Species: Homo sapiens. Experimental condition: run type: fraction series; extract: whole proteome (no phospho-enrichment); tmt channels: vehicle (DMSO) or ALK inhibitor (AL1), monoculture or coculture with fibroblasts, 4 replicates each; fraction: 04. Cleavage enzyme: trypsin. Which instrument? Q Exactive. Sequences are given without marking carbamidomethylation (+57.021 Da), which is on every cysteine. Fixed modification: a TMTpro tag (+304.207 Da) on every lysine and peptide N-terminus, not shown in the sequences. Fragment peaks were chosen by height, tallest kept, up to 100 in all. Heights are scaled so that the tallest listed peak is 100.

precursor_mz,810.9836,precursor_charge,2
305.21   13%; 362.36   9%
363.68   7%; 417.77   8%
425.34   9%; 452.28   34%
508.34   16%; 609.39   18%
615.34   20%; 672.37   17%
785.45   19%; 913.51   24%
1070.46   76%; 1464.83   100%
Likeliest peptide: FYGLQVTGK [firm, 99%]
Mods: only the fixed ones
Taxon: Homo sapiens
Neutral mass: 1619.953 Da
Stretches of unproven order: G8-K9
Identified fragments:
508.34 y2
609.39 y3
452.28 b1
615.34 b2
672.37 b3
785.45 b4
913.51 b5
305.21 whole tag